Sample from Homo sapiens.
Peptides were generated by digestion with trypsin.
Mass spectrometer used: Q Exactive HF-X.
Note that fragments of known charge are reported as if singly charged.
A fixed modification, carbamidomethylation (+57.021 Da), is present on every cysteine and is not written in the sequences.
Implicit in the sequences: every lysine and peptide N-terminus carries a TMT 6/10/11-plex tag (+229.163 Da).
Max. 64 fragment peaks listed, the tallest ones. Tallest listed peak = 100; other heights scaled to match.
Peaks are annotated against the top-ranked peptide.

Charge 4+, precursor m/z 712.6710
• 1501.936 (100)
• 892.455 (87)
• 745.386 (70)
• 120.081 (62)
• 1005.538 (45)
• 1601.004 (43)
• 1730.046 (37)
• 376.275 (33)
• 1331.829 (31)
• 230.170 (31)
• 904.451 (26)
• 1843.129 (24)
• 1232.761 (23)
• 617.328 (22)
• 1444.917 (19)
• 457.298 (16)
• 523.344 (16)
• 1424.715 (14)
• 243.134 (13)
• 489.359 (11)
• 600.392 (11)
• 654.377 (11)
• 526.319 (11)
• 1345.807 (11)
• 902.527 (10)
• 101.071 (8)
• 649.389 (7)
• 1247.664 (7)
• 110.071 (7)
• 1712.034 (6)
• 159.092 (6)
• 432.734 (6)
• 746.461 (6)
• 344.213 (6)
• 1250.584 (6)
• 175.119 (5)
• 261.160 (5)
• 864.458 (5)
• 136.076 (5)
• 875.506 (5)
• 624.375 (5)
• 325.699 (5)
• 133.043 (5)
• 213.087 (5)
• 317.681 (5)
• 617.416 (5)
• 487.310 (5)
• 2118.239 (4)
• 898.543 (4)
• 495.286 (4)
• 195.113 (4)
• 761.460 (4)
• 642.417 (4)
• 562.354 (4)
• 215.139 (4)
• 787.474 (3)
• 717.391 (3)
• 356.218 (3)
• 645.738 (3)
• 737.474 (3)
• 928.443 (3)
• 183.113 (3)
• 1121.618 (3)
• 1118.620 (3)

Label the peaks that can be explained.
376.275: y1 +K, 489.359: y2 +L, 617.416: y3 +Q, 746.461: y4 +E, 875.506: y5 +E, 1232.761: y6 +K, 1331.829: y7 +V, 1444.917: y8 +I, 1501.936: y9 +G, 1601.004: y10 +V, 1730.046: y11 +E, 1843.129: y12 +L, 344.213: b1 +N, 457.298: b2 +I, 617.328: b3 +C, 745.386: b4 +Q, 892.455: b5 +F, 1005.538: b6 +L, 1118.620: b7 +L, 1247.664: b8 +E, 600.392: y3-NH3, 1712.034: y11-H2O, 717.391: a4, 864.458: a5, 215.139: internal LE-CO, 243.134: internal LE, 261.160: internal FL, 356.218: internal LLE, 487.310: internal KE, 101.071: immonium Q, 120.081: immonium F, 133.043: immonium C(cam), 230.170: whole tag

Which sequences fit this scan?
1. NICQFLLEVGIVKEEQLK	confident, 99%